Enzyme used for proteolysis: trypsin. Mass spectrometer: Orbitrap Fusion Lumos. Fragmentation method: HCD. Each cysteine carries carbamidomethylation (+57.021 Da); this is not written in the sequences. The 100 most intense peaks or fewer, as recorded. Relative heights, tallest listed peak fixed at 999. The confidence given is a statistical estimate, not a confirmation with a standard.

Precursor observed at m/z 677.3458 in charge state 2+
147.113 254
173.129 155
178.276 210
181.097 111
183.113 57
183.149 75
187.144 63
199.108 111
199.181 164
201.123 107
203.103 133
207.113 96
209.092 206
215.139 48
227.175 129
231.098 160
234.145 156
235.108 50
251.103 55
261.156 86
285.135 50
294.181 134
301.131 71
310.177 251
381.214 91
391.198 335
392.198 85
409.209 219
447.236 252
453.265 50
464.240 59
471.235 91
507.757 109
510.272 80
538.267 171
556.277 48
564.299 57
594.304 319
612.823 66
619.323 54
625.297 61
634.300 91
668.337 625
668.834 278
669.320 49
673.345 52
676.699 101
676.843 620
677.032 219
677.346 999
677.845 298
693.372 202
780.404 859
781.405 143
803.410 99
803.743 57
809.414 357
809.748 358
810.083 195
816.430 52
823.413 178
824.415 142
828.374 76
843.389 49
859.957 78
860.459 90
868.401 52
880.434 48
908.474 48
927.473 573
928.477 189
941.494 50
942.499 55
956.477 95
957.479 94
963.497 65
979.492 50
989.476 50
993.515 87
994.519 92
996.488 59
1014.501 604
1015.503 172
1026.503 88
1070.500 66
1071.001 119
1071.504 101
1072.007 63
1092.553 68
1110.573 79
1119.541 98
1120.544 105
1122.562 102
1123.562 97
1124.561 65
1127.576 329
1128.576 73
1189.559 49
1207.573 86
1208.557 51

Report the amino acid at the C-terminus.
The residue is lysine (K).

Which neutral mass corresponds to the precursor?
M = (m/z − 1.00728) × 2 = 1352.677 Da.

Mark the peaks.
y1 at 147.113, y2 at 310.177, y3 at 447.236, y4 at 594.304, y5 at 693.372, y6 at 780.404, y7 at 927.473, y7++ at 464.240, y8 at 1014.501, y8++ at 507.757, y9++ at 564.299, y10++ at 612.823, b10 at 1207.573, y8-H2O at 996.488, b2-H2O at 209.092, b4-H2O at 409.209, b5-H2O at 556.277, b9-H2O at 1026.503, b10-H2O at 1189.559, a2 at 199.108, precursor-H2O++ at 668.337, precursor++ at 677.346, LS-CO internal at 173.129, LS-H2O internal at 183.113, LS internal at 201.123, SF-CO internal at 207.113, SF internal at 235.108, FH internal at 285.135, HY internal at 301.131, SVFH internal at 471.235, precursor-H2O++ 13C at 668.834, precursor++ 13C at 677.845, y6 13C at 781.405, y7 13C at 928.477, y8 13C at 1015.503

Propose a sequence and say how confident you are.
1. EPLSFSVFHYK	confident